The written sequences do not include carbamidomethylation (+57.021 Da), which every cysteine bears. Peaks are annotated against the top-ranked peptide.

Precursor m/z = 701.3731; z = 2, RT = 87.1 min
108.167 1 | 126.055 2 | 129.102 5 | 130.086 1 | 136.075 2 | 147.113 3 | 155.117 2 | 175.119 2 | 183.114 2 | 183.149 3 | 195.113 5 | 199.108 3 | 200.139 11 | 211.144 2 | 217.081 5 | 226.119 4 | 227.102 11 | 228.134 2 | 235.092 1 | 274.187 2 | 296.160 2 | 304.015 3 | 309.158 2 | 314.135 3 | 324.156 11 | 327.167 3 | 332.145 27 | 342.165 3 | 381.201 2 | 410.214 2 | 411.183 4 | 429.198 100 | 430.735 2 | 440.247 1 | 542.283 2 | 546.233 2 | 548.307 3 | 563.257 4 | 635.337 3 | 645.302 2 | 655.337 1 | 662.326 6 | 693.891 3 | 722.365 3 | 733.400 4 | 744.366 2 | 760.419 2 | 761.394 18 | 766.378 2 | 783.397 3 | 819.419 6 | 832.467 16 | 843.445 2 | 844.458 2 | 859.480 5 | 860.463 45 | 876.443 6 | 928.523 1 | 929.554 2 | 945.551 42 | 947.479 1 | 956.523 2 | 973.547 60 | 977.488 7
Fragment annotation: 429.198 -> y4 | 973.547 -> b8 | 860.463 -> b7 | 945.551 -> a8 | 332.145 -> y3 | 761.394 -> b6 | 832.467 -> a7 | 324.156 -> internal PPE | 227.102 -> internal PE | 662.326 -> b5 | 195.113 -> internal PP | 217.081 -> y2-H2O | 563.257 -> b4 | 733.400 -> a6 | 411.183 -> y4-H2O | 314.135 -> y3-H2O | 183.149 -> internal LP-CO | 199.108 -> internal PE-CO | 542.283 -> y5 | 744.366 -> b6-NH3 | 211.144 -> internal LP | 645.302 -> b5-NH3 | 956.523 -> b8-NH3 | 381.201 -> b6++ | 430.735 -> b7++ | 546.233 -> b4-NH3 | 136.075 -> Imm-Y | 235.092 -> y2
Proposed sequence: NRYEVVVLPPES
Assignment confidence: 0.99
PTMs: none
Elemental formula: C63H100N16O20
Monoisotopic mass: 1400.7300 Da
Intensity explained: 78%
Bond coverage: 7 of 11
Precursor neutral mass: 1400.732 Da
Stretches of unproven order: N1-E4, E11-S12

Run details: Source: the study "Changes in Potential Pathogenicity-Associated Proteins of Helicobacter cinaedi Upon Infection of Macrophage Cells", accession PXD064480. Species of origin: Helicobacter cinaedi CCUG 18818 = ATCC BAA-847. The sample: strain: ATCC BAA-847. Digestion enzyme: trypsin. The instrument used was Q Exactive HF.